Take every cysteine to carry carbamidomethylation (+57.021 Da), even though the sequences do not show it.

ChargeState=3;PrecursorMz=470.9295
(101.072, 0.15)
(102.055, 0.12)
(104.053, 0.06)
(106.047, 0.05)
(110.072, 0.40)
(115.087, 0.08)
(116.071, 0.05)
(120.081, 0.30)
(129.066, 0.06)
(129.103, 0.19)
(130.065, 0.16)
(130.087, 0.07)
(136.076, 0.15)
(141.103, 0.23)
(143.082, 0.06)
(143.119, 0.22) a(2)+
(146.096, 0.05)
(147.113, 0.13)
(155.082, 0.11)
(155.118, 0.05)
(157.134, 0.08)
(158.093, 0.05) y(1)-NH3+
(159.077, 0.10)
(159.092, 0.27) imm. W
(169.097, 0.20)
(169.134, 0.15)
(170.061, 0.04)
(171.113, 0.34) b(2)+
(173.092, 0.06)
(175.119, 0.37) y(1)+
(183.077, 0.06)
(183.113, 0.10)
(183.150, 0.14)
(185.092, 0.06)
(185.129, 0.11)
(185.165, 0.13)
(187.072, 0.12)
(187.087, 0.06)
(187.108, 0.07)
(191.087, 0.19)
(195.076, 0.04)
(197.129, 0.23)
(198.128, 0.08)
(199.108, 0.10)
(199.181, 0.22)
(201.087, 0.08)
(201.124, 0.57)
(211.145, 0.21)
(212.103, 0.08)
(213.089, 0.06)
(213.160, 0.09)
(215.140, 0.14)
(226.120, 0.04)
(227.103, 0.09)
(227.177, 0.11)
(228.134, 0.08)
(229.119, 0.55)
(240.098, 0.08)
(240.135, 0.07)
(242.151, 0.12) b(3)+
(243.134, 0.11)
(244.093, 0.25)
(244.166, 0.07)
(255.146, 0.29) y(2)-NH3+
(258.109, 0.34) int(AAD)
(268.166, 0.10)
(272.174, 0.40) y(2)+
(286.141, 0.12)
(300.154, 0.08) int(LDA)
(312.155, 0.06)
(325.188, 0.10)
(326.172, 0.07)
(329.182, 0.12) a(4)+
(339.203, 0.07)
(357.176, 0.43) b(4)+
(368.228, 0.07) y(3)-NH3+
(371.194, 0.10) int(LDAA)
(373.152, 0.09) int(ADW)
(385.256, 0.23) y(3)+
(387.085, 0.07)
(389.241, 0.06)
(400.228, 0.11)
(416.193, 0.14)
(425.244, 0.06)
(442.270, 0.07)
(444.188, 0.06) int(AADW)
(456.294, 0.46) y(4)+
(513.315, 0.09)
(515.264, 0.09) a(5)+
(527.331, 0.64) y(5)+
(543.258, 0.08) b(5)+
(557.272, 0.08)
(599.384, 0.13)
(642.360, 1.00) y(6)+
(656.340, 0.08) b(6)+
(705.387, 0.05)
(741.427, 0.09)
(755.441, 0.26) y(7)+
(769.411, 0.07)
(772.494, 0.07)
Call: VAADWLLDAALPR
Match confidence: 99%
Mods: none | Theoretical neutral mass: 1409.7667 Da | Precursor error: -0.0 ppm | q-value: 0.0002 | Organism: Streptomyces rimosus | Neutral mass: 1409.767 Da

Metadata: The biological source of the sample is Streptomyces rimosus subsp. rimosus. The sample: material: cells. The protease used was trypsin. Acquisition instrument: Q Exactive HF. The software merged each recognised isotope cluster into one peak at charge 1.